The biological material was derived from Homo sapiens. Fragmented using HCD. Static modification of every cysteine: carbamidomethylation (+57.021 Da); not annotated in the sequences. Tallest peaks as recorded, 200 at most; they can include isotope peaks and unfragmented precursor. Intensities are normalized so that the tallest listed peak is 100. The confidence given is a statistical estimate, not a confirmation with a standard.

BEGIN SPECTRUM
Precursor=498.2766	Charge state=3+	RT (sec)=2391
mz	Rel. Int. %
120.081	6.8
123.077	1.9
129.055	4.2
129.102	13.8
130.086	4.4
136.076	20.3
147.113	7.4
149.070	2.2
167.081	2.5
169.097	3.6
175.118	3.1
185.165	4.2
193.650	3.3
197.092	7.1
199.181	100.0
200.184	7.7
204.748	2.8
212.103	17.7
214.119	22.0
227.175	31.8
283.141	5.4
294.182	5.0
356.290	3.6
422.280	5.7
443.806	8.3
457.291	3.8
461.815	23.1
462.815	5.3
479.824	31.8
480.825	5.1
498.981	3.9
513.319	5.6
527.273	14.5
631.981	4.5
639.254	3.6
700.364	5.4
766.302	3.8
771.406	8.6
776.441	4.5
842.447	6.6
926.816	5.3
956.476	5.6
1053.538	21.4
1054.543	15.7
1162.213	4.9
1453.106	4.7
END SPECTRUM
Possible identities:
1. IIVNPNAAYDKFK | near certain, 99%
Modified residues: none; Elemental formula: C70H109N17O19; Error: -0.4 ppm; Bond coverage: 9 of 12; Measured neutral mass: 1491.808 Da; Order not shown by the fragments: V3-N4, Y9-D10
Fragment matches: imm. F 120.08, y1-18 129.10, y1-17 130.09, imm. Y 136.08, y1 147.11, a2 199.18, a2+i 200.18, int NP 212.10, int VN 214.12, b2 227.18, int PNA 283.14, y2 294.18, y3 422.28, y9(2+) 527.27, y5 700.36, y6 771.41, b8-17 776.44, y7 842.45, y8 956.48, y9 1053.54, y9+i 1054.54